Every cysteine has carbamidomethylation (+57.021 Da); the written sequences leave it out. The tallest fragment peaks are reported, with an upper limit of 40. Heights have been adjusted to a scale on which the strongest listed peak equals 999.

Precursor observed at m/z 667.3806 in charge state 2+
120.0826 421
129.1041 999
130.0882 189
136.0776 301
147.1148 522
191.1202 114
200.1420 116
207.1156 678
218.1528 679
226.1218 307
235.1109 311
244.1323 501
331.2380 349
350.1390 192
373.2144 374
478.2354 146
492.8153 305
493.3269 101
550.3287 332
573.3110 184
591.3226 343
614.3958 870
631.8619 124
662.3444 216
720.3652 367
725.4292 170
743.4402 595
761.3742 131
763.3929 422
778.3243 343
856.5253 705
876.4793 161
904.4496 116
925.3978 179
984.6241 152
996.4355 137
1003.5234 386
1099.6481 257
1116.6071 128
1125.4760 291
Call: AYDKLEPSVIAK - almost certain
Modifications: none | Calculated monoisotopic mass: 1332.7289 Da | Precursor mass error: +13.3 ppm | Intensity explained: 76% | Cleavages seen: 10 of 11 | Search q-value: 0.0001 | From protein: Arginine--tRNA ligase (argS, A0AAW9K761) | Protein positions: 498-509 | Organism: Carnobacterium maltaromaticum | Neutral mass: 1332.747 Da | Order taken from the database: P7-S8
Assigned peaks:
147.1148	y1
218.1528	y2
331.2380	y3
614.3958	y6
743.4402	y7
856.5253	y8
984.6241	y9
492.8153	y9 2+
1099.6481	y10
550.3287	y10 2+
631.8619	y11 2+
235.1109	b2
350.1390	b3
478.2354	b4
591.3226	b5
720.3652	b6
904.4496	b8
1003.5234	b9
1116.6071	b10
129.1041	y1-H2O
130.0882	y1-NH3
200.1420	y2-H2O
725.4292	y7-H2O
573.3110	b5-H2O
207.1156	a2
244.1323	internal DK
136.0776	immonium Y

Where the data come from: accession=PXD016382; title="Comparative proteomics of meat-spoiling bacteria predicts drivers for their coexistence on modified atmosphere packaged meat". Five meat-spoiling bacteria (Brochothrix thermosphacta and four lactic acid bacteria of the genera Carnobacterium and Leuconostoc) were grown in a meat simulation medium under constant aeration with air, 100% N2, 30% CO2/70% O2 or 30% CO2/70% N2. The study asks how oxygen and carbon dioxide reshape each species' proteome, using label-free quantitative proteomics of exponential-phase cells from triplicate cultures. Sample conditions: material: bacterial cells; medium: meat simulation medium; time: exponential growth phase. Cleaved with trypsin. Instrument used: Q Exactive HF-X. Fragmentation used: HCD.